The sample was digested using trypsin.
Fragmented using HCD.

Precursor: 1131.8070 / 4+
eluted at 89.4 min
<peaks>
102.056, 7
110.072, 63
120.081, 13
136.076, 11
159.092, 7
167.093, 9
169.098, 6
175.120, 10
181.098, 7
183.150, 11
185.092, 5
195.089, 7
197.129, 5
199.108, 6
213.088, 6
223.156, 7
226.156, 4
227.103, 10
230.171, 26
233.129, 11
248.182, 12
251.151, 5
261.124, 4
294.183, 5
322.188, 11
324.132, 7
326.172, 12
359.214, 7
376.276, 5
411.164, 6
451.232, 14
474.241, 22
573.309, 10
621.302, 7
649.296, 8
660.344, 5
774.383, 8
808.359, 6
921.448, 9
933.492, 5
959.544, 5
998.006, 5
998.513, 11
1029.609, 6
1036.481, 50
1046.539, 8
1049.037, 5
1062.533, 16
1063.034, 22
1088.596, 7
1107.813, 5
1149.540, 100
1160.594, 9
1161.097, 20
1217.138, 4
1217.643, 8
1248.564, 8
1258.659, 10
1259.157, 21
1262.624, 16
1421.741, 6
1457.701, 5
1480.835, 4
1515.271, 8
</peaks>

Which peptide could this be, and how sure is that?
(tmt)-EDVSNFDPDFIK(tmt)EEPVLT(ph)PIDEGHLPMINQDEFR
Conf.: confident
Next best: nothing close

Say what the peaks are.
1149.540 [y9], 110.072 [H immonium], 1036.481 [b7], 230.171 [whole tag], 1063.034 [b14++ isotope], 474.241 [b2], 1259.157 [b18-H3PO4++ isotope], 1161.097 [b16++ isotope], 1262.624 [y10], 1062.533 [b14++], 451.232 [y3], 120.081 [F immonium], 326.172 [internal EPV], 998.513 [b13++ isotope], 322.188 [y2], 227.103 [internal EP], 1258.659 [b18-H3PO4++], 175.120 [y1], 573.309 [b3], 167.093 [internal GH-CO], 1160.594 [b16++], 921.448 [b6], 1217.643 [b17++ isotope], 649.296 [internal PIDEGH], 774.383 [b5], 1248.564 [b9], 195.089 [internal GH], 223.156 [internal HL-CO], 324.132 [internal EGH], 359.214 [b1], 102.056 [E immonium], 808.359 [y6], 213.088 [internal DP], 199.108 [internal EP-CO], 185.092 [internal DP-CO], 998.006 [b13++], 933.492 [b12++], 197.129 [internal PV], 660.344 [b4], 959.544 [internal PDFIK(tmt)E], 251.151 [internal HL], 1217.138 [b17++]